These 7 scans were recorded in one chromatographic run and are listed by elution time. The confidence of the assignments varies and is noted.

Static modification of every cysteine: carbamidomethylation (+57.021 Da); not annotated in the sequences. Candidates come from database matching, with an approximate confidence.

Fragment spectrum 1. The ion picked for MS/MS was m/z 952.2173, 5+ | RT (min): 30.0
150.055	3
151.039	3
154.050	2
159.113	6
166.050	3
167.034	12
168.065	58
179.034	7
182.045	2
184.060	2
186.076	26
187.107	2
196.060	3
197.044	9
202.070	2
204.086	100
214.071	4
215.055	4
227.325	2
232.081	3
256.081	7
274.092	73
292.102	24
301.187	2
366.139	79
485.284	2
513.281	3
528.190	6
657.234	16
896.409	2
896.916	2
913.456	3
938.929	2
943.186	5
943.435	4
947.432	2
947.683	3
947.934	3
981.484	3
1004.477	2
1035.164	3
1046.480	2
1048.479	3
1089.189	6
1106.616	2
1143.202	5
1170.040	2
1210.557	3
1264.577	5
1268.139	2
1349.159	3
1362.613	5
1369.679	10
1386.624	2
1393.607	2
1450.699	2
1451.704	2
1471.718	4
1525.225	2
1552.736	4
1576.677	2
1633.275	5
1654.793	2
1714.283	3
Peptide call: none found
Observed mass: 4756.050 Da

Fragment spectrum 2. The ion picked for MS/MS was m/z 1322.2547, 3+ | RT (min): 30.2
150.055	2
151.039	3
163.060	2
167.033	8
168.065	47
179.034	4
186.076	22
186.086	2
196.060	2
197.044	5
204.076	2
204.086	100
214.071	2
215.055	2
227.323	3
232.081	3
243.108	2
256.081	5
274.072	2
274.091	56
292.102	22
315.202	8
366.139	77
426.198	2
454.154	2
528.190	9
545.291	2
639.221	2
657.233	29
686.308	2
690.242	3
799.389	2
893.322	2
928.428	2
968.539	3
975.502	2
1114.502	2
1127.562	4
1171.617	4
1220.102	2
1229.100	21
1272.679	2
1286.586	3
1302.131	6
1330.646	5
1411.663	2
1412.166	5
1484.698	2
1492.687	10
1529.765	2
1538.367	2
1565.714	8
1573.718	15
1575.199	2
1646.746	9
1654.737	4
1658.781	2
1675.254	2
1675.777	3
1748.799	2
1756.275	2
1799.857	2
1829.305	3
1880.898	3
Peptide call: ADGTVNQIEGEATPVNLTEPAK carrying about 1711 Da of N-glycan of unsettled composition
Match confidence: 0.90
Observed mass: 3963.742 Da
Matched peaks:
150.055	2	unassigned
151.039	3	unassigned
163.060	2	unassigned
167.033	8	unassigned
168.065	47	oxonium HexNAc-2H2O
179.034	4	unassigned
186.076	22	oxonium HexNAc-H2O
186.086	2	unassigned
196.060	2	unassigned
197.044	5	unassigned
204.076	2	unassigned
204.086	100	oxonium HexNAc
214.071	2	unassigned
215.055	2	unassigned
227.323	3	unassigned
232.081	3	unassigned
243.108	2	int NQ
256.081	5	unassigned
274.072	2	unassigned
274.091	56	oxonium NeuAc-H2O
292.102	22	oxonium NeuAc
315.202	8	y3
366.139	77	oxonium HexHexNAc
426.198	2	b5-H2O
454.154	2	unassigned
528.190	9	oxonium Hex2HexNAc
545.291	2	y5
639.221	2	unassigned
657.233	29	oxonium HexHexNAcNeuAc
686.308	2	b7
690.242	3	unassigned
799.389	2	b8
893.322	2	unassigned
928.428	2	b9
968.539	3	y9
975.502	2	unassigned
1114.502	2	b11
1127.562	4	Y0^2
1171.617	4	unassigned
1220.102	2	unassigned
1229.100	21	Y1^2
1272.679	2	unassigned
1286.586	3	b13
1302.131	6	unassigned
1330.646	5	Y2^2
1411.663	2	Y3^2
1412.166	5	Y3^2 iso1
1484.698	2	unassigned
1492.687	10	Y4^2
1529.765	2	unassigned
1538.367	2	unassigned
1565.714	8	unassigned
1573.718	15	Y5^2
1575.199	2	unassigned
1646.746	9	unassigned
1654.737	4	unassigned
1658.781	2	unassigned
1675.254	2	unassigned
1675.777	3	unassigned
1748.799	2	unassigned
1756.275	2	unassigned
1799.857	2	unassigned
1829.305	3	unassigned
1880.898	3	unassigned

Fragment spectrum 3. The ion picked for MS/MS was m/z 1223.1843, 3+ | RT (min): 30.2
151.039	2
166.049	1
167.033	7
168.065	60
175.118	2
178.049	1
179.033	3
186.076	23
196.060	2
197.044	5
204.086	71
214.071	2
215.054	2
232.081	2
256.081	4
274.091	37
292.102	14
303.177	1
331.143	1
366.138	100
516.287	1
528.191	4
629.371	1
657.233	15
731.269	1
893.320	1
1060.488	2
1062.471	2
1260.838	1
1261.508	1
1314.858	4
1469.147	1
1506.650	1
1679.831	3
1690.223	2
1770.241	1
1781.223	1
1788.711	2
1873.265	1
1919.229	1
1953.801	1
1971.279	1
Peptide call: unidentified
Observed mass: 3666.531 Da

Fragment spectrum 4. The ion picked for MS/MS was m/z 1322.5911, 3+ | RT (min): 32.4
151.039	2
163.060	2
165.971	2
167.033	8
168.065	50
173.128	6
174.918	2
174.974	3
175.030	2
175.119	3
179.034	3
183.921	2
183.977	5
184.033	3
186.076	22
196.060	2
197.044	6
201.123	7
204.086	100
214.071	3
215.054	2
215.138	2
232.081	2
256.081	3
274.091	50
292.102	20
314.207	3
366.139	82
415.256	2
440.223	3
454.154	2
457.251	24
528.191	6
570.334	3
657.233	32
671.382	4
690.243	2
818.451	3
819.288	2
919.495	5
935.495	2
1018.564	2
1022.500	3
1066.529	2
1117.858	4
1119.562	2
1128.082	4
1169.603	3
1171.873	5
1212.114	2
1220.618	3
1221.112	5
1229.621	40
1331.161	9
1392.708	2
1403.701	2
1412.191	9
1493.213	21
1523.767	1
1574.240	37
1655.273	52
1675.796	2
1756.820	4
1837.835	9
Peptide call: TVLTPATNHMGN[+1710.5977]VTFTIPANR
Match confidence: 0.90
Modified residues: an N-glycan of composition HexNAc3Hex5NeuAc1 on N12
Observed mass: 3964.751 Da
Matched peaks:
151.039	2	unassigned
163.060	2	unassigned
165.971	2	unassigned
167.033	8	unassigned
168.065	50	oxonium HexNAc-2H2O
173.128	6	a2
174.918	2	unassigned
174.974	3	unassigned
175.030	2	unassigned
175.119	3	y1
179.034	3	unassigned
183.921	2	unassigned
183.977	5	unassigned
184.033	3	unassigned
186.076	22	oxonium HexNAc-H2O
196.060	2	unassigned
197.044	6	unassigned
201.123	7	b2
204.086	100	oxonium HexNAc
214.071	3	unassigned
215.054	2	unassigned
215.138	2	int LT
232.081	2	unassigned
256.081	3	unassigned
274.091	50	oxonium NeuAc-H2O
292.102	20	oxonium NeuAc
314.207	3	b3
366.139	82	oxonium HexHexNAc
415.256	2	b4
440.223	3	y4-NH3
454.154	2	unassigned
457.251	24	y4
528.191	6	oxonium Hex2HexNAc
570.334	3	y5
657.233	32	oxonium HexHexNAcNeuAc
671.382	4	y6
690.243	2	unassigned
818.451	3	y7
819.288	2	unassigned
919.495	5	y8
935.495	2	b9
1018.564	2	y9
1022.500	3	unassigned
1066.529	2	b10
1117.858	4	unassigned
1119.562	2	unassigned
1128.082	4	Y0^2
1169.603	3	unassigned
1171.873	5	unassigned
1212.114	2	unassigned
1220.618	3	unassigned
1221.112	5	unassigned
1229.621	40	Y1^2
1331.161	9	Y2^2
1392.708	2	unassigned
1403.701	2	unassigned
1412.191	9	Y3^2
1493.213	21	Y4^2
1523.767	1	unassigned
1574.240	37	Y5^2
1655.273	52	unassigned
1675.796	2	unassigned
1756.820	4	unassigned
1837.835	9	unassigned

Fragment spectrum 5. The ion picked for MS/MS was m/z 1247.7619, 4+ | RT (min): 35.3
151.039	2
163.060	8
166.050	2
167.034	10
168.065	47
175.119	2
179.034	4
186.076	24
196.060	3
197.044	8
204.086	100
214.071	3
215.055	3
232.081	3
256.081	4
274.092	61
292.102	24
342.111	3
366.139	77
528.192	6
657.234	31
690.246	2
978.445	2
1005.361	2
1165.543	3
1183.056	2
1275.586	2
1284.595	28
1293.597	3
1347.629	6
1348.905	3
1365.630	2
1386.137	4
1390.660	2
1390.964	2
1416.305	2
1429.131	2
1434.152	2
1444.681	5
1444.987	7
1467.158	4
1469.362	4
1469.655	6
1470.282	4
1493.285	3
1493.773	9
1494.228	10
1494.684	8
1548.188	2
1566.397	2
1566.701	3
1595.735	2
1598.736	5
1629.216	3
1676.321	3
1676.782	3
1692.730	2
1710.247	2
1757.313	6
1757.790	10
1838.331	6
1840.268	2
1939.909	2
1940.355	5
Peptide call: no confident match
Observed mass: 4987.018 Da

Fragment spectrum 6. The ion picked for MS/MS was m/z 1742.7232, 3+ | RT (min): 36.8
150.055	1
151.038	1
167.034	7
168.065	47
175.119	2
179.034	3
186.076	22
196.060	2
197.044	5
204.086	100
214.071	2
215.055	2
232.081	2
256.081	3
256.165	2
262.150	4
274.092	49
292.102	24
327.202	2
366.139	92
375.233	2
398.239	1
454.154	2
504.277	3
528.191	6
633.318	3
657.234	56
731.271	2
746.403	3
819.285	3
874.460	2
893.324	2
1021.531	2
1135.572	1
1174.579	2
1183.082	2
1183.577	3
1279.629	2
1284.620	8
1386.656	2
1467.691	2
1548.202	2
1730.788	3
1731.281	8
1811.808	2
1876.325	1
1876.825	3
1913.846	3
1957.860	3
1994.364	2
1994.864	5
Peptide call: AALAAFNAQNN[+2861.0001]GSNFQLEEISR
Match confidence: 0.90
Modified residues: an N-glycan of composition HexNAc5Hex6NeuAc3 on N11
Observed mass: 5225.148 Da
Matched peaks:
150.055	1	unassigned
151.038	1	unassigned
167.034	7	unassigned
168.065	47	oxonium HexNAc-2H2O
175.119	2	y1
179.034	3	unassigned
186.076	22	oxonium HexNAc-H2O
196.060	2	unassigned
197.044	5	unassigned
204.086	100	oxonium HexNAc
214.071	2	unassigned
215.055	2	unassigned
232.081	2	unassigned
256.081	3	unassigned
256.165	2	b3
262.150	4	y2
274.092	49	oxonium NeuAc-H2O
292.102	24	oxonium NeuAc
327.202	2	b4
366.139	92	oxonium HexHexNAc
375.233	2	y3
398.239	1	b5
454.154	2	unassigned
504.277	3	y4
528.191	6	oxonium Hex2HexNAc
633.318	3	y5
657.234	56	oxonium HexHexNAcNeuAc
731.271	2	unassigned
746.403	3	y6
819.285	3	unassigned
874.460	2	y7
893.324	2	unassigned
1021.531	2	y8
1135.572	1	y9
1174.579	2	unassigned
1183.082	2	Y0^2
1183.577	3	Y0^2 iso1
1279.629	2	y11
1284.620	8	Y1^2
1386.656	2	unassigned
1467.691	2	unassigned
1548.202	2	Y4^2
1730.788	3	unassigned
1731.281	8	unassigned
1811.808	2	unassigned
1876.325	1	unassigned
1876.825	3	unassigned
1913.846	3	unassigned
1957.860	3	unassigned
1994.364	2	unassigned
1994.864	5	unassigned

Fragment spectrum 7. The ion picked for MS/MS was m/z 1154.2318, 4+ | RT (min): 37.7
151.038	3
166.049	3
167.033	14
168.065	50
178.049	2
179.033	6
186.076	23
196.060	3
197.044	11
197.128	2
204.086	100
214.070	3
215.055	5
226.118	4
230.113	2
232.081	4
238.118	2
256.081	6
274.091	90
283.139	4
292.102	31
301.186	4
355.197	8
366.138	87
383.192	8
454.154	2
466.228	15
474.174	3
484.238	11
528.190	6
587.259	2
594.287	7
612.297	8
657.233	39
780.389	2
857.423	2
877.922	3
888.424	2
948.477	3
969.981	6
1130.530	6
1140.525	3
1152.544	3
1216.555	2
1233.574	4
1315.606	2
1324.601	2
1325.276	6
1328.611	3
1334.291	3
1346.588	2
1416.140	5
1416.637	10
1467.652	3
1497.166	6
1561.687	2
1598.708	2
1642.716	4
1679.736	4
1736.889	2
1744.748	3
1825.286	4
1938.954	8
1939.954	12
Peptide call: ALPQPQNVTSLLGCTH carrying about 2878 Da of N-glycan of unsettled composition
Match confidence: 0.90
Observed mass: 4612.898 Da
Matched peaks:
151.038	3	unassigned
166.049	3	unassigned
167.033	14	unassigned
168.065	50	oxonium HexNAc-2H2O
178.049	2	unassigned
179.033	6	unassigned
186.076	23	oxonium HexNAc-H2O
196.060	3	unassigned
197.044	11	unassigned
197.128	2	unassigned
204.086	100	oxonium HexNAc
214.070	3	unassigned
215.055	5	unassigned
226.118	4	int PQ
230.113	2	unassigned
232.081	4	unassigned
238.118	2	unassigned
256.081	6	unassigned
274.091	90	oxonium NeuAc-H2O
283.139	4	unassigned
292.102	31	oxonium NeuAc
301.186	4	unassigned
355.197	8	unassigned
366.138	87	oxonium HexHexNAc
383.192	8	unassigned
454.154	2	unassigned
466.228	15	unassigned
474.174	3	y4
484.238	11	unassigned
528.190	6	oxonium Hex2HexNAc
587.259	2	y5
594.287	7	unassigned
612.297	8	unassigned
657.233	39	oxonium HexHexNAcNeuAc
780.389	2	unassigned
857.423	2	unassigned
877.922	3	unassigned
888.424	2	y8
948.477	3	unassigned
969.981	6	Y1^2
1130.530	6	unassigned
1140.525	3	unassigned
1152.544	3	Y3^2
1216.555	2	unassigned
1233.574	4	Y4^2
1315.606	2	unassigned
1324.601	2	unassigned
1325.276	6	unassigned
1328.611	3	unassigned
1334.291	3	unassigned
1346.588	2	unassigned
1416.140	5	unassigned
1416.637	10	unassigned
1467.652	3	unassigned
1497.166	6	unassigned
1561.687	2	unassigned
1598.708	2	unassigned
1642.716	4	unassigned
1679.736	4	unassigned
1736.889	2	unassigned
1744.748	3	unassigned
1825.286	4	unassigned
1938.954	8	Y1
1939.954	12	Y1 iso1

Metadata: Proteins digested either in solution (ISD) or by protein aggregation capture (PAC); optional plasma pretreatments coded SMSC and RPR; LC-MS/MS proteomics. Sample details: material: plasma. Proteins were digested with trypsin. For these spectra the fragmentation method was HCD.